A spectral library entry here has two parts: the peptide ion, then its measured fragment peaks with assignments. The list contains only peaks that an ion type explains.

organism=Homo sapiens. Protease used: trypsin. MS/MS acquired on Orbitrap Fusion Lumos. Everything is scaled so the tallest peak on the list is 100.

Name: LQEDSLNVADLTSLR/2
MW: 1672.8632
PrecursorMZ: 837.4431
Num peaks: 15
175.120 43 y1
225.124 30 b2-17
242.150 75 b2
371.195 20 b3
476.284 20 y4
486.225 23 b4
589.371 45 y5
704.390 25 y6
775.432 96 y7
874.501 40 y8
988.539 73 y9
1101.615 38 y10
1188.659 40 y11
1303.677 38 y12
1432.733 100 y13
Certainty: firm, 99%